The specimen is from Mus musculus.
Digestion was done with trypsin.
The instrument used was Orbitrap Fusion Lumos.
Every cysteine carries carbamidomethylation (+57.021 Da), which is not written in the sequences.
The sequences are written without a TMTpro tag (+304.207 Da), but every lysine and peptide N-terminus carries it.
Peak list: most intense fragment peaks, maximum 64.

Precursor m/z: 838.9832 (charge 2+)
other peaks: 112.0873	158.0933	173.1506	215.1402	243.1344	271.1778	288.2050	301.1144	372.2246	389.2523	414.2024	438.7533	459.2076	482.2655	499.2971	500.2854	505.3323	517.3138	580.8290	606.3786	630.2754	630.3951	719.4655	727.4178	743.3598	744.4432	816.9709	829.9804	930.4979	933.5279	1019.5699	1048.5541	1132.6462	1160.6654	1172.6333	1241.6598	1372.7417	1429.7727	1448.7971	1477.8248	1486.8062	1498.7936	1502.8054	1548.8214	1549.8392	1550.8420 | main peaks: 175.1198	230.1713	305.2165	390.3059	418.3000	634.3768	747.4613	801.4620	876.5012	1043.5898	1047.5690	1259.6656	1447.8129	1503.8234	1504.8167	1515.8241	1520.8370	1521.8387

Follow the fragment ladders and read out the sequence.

The precursor appears at m/z 838.9832 with charge 2+; its neutral mass is 1675.952 Da.

y ions: C-terminus first, starting mass water plus a proton (19.018):
y1 175.1198: +156.1020 = R
y2 288.2050: +113.0852 = L/I
y3 389.2523: +101.0473 = T
y4 517.3138: +128.0615 = Q
y5 630.3951: +113.0813 = L/I
y6 744.4432: +114.0481 = N
y7 801.4620: +57.0188 = G
y8 930.4979: +129.0359 = E
y9 1043.5898: +113.0919 = L/I
y10 1172.6333: +129.0435 = E
y11 1259.6656: +87.0323 = S
MH+ - last y ion: 417.29 = L/I with the terminal +304.21

b series from the N-terminal end, starting value H+ (1.007):
b1 418.3000: +417.2927 = L/I with the terminal +304.21
b2 505.3323: +87.0323 = S
b3 634.3768: +129.0445 = E
b4 747.4613: +113.0845 = L/I
b5 876.5012: +129.0399 = E
b6 933.5279: +57.0267 = G
b7 1047.5690: +114.0411 = N
b8 1160.6654: +113.0964 = L/I

For the matched peptide, ISELEGNLQTLR, the calculated mass is 1675.943 Da. Caveat: nothing in these steps tells L from I.

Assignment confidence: 99%
Annotated peaks: 175.1198 is y1+ | 288.2050 is y2+ | 389.2523 is y3+ | 517.3138 is y4+ | 630.3951 is y5+ | 744.4432 is y6+ | 801.4620 is y7+ | 930.4979 is y8+ | 1043.5898 is y9+ | 1172.6333 is y10+ | 1259.6656 is y11+ | 418.3000 is b1+ | 505.3323 is b2+ | 634.3768 is b3+ | 747.4613 is b4+ | 876.5012 is b5+ | 933.5279 is b6+ | 1047.5690 is b7+ | 1160.6654 is b8+ | 158.0933 is y1-NH3+ | 271.1778 is y2-NH3+ | 372.2246 is y3-NH3+ | 499.2971 is y4-H2O+ | 500.2854 is y4-NH3+ | 727.4178 is y6-NH3+ | 1241.6598 is y11-H2O+ | 1372.7417 is b10-NH3+ | 390.3059 is a1+ | 606.3786 is a3+ | 719.4655 is a4+ | 1019.5699 is a7+ | 829.9804 is precursor-H2O++ | 215.1402 is int(TL) | 243.1344 is int(EL) | 301.1144 is int(EGN) | 414.2024 is int(LEGN) | 459.2076 is int(SELE) | 112.0873 is R-NH3 immonium | 305.2165 is intact tag